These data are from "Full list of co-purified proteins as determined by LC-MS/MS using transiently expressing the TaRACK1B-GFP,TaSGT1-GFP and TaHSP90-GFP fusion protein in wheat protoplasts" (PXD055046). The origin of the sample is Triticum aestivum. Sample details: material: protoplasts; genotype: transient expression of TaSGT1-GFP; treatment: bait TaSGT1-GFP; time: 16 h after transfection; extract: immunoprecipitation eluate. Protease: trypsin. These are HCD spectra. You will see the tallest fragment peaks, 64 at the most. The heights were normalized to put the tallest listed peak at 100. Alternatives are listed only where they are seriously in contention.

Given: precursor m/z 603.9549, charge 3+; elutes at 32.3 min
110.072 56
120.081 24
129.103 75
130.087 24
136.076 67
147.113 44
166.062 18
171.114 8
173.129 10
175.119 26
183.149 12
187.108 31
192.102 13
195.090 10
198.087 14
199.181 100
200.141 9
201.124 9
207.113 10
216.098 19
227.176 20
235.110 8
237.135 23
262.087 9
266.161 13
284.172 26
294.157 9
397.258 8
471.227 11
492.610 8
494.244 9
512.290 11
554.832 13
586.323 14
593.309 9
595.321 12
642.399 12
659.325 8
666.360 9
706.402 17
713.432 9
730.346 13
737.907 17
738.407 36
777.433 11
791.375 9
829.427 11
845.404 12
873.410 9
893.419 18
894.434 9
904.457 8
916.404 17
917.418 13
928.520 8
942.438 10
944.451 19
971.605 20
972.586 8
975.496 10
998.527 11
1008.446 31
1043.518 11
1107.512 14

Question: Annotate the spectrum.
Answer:
* 110.072 = H immonium
* 129.103 = y1-H2O+
* 130.087 = y1-NH3+
* 136.076 = Y immonium
* 147.113 = y1+
* 198.087 = int(GGT-H2O)
* 199.181 = a2+
* 216.098 = int(GGT)
* 227.176 = b2+
* 266.161 = y2-H2O+
* 284.172 = y2+
* 397.258 = y3+
* 512.290 = y4+
* 595.321 = y5-CH4SO+
* 659.325 = y5+
* 666.360 = y6-CH4SO+
* 730.346 = y6+
* 829.427 = y7-CH4SO+
* 893.419 = y7+
* 944.451 = y8-CH4SO+
* 1008.446 = y8+
* 1043.518 = y9-CH4SO+
* 1107.512 = y9+

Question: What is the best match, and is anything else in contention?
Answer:
1) LLGGTNM[+15.9949]VDYAM[+15.9949]DIHK (prob. 99%)

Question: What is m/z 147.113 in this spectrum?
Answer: The identity of the m/z 147.113 peak is y1+: the last residue (K), charge 1+.

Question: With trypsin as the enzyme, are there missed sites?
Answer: No missed sites.

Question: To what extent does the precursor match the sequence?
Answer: The calculated value is m/z 603.9552, and the resulting error is -0.5 ppm.